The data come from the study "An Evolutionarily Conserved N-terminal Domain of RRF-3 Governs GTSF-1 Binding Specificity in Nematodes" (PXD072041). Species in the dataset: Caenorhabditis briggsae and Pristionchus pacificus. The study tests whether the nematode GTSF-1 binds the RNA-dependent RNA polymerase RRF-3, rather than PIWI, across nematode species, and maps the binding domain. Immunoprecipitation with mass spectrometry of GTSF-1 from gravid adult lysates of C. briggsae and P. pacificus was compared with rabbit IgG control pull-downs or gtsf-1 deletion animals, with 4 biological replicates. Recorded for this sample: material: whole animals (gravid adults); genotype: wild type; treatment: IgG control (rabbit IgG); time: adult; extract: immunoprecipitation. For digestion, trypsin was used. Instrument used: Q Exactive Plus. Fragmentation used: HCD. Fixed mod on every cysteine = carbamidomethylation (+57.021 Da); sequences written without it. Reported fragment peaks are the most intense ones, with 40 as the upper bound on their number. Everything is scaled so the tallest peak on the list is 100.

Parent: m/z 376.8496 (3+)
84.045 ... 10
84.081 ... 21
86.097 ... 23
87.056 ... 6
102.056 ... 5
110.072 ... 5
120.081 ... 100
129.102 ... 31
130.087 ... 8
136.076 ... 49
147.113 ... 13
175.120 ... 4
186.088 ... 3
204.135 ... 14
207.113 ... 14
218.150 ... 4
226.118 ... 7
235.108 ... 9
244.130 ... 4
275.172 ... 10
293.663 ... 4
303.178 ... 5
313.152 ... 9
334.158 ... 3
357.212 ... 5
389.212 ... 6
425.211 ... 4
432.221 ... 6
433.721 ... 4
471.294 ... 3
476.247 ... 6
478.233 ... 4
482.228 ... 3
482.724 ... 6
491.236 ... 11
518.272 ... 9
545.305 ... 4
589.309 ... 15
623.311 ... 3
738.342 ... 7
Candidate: FDKDFSNAGK
Est. probability: 99%
Chemical formula: C50H73N13O17 | Monoisotopic mass: 1127.5247 Da | Share of listed intensity explained: 60% | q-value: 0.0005 | From protein: Calreticulin (WBGene00283483, A0A4X3PVM4) | Residues: 63-72 | Observed mass: 1127.527 Da | Residues whose order the peaks leave open: none
Ion assignments: immonium K-NH3 84.081, immonium N 87.056, immonium F 120.081, y1-H2O 129.102, y1-NH3 130.087, y1 147.113, internal NA 186.088, y2 204.135, a2 235.108, internal DK 244.130, y3 275.172, y4 389.212, y8-NH3(2+) 425.211, y8(2+) 433.721, y5 476.247, internal KDFS 478.233, y9-H2O(2+) 482.228, y9-NH3(2+) 482.724, y9(2+) 491.236, y6 623.311, y7 738.342